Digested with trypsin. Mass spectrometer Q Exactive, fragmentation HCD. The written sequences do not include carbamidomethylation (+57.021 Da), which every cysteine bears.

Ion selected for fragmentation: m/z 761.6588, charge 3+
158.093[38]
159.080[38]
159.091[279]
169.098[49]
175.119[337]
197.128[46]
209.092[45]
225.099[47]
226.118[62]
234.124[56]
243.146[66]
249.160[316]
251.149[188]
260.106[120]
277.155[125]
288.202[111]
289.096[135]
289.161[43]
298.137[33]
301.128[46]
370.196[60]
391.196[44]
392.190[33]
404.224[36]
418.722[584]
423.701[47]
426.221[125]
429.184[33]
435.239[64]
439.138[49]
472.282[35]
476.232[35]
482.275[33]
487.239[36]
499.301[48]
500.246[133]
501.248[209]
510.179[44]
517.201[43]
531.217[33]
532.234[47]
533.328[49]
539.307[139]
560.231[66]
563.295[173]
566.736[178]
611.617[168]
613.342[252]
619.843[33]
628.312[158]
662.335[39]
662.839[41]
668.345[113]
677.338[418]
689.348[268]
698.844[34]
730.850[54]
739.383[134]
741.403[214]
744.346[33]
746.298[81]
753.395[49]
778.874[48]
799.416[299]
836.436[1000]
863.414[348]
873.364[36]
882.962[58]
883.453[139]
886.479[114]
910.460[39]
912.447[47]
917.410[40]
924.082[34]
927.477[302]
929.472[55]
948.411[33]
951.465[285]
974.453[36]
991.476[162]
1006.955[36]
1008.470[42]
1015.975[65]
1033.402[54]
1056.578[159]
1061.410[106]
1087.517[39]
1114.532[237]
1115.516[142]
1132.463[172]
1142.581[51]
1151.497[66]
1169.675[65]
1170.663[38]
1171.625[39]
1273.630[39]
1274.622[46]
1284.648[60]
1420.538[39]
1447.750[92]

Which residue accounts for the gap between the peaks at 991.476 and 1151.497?
Gap of 160.021 observed, consistent with residue mass 160.031 for cysteine (C) with carbamidomethylation.

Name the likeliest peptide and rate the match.
VCYHWNSNACQWNQM(ox)IR (prob. 99%)

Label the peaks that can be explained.
y1-NH3 158.093
immonium W 159.091
y1 175.119
b2 260.106
y2 288.202
y6-NH3(2+) 423.701
int. QWN 429.184
y3 435.239
y4-CH4SO 499.301
b8(2+) 531.217
a4 532.234
b4 560.231
y4 563.295
b9(2+) 566.736
y5-CH4SO 613.342
y5 677.338
b5 746.298
y6-CH4SO 799.416
y6 863.414
y7-CH4SO 927.477
y7-NH3 974.453
y7 991.476
b8 1061.410
b9 1132.463
y8 1151.497
b11 1420.538